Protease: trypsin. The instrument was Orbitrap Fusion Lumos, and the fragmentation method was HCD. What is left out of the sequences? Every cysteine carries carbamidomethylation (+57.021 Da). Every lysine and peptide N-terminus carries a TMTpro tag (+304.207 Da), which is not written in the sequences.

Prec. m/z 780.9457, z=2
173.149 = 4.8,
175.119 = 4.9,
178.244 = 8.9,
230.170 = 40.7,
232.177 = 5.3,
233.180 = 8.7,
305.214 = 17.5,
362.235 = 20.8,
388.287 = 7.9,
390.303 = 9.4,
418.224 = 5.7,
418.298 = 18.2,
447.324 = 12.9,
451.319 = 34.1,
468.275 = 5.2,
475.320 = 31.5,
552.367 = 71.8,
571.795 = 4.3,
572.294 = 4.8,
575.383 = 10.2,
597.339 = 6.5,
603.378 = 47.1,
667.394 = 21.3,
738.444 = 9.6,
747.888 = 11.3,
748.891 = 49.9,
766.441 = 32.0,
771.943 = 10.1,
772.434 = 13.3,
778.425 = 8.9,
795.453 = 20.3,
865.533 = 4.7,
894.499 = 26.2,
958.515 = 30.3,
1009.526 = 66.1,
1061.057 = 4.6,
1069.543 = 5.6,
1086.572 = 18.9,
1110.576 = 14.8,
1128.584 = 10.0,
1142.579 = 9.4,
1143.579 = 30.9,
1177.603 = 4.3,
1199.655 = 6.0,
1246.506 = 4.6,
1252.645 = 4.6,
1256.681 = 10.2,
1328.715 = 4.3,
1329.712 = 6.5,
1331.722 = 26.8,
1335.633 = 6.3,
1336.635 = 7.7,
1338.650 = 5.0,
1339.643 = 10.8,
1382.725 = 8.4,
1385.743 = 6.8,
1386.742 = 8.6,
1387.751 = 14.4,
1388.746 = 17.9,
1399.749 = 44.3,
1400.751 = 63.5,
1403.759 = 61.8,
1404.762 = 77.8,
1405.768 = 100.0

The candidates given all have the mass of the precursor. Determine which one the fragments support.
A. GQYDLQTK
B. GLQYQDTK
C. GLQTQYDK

Pick B, GLQYQDTK. Matched b and y ions by option: 6 for A, 14 for B and 8 for C.

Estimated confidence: firm
Explained peaks:
ion	m/z
tag ion	305.214
b1	362.235
a2	447.324
y1	451.319
b2	475.320
y2	552.367
a3	575.383
b3	603.378
y3	667.394
a4	738.444
b4	766.441
prec-H2O++	771.943
prec-NH3++	772.434
y4-NH3	778.425
y4	795.453
b5	894.499
y5	958.515
b6	1009.526
y6-NH3	1069.543
y6	1086.572
b7	1110.576
y7	1199.655